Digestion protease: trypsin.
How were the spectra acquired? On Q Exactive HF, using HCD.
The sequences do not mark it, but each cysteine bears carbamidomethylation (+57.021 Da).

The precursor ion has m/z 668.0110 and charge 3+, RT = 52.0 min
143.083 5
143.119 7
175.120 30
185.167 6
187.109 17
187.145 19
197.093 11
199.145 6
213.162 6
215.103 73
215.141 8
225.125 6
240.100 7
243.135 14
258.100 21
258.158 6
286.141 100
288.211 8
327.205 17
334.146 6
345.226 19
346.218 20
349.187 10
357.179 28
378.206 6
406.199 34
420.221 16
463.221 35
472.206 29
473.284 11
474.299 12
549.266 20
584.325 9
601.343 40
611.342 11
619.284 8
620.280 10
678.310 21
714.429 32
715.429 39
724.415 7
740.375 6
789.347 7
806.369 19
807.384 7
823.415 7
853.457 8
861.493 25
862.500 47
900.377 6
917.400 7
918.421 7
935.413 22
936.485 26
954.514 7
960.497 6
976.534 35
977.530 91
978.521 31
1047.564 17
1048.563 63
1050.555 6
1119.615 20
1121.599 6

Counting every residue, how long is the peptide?
It contains 18 residues.

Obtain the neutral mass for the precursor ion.
(m/z − 1.00728) × 3 = 2001.011 Da.

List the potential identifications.
IPSLAELETIEQEEASSR
Chance of being right: 99%

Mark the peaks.
175.120 y1, 349.187 y3, 420.221 y4, 549.266 y5, 611.342 b6, 678.310 y6, 789.347 y7-NH3, 806.369 y7, 917.400 y8-H2O, 935.413 y8, 954.514 b9

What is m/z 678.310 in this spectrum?
The signal at m/z 678.310 corresponds to y6, namely the last 6 residues (EEASSR), charge 1+.

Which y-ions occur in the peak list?
y1, y3, y4, y5, y6, y7 and y8.

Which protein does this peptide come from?
Sodium-dependent neutral amino acid transporter B(0)AT1 (SLC6A19, Q695T7), residues 15 to 32.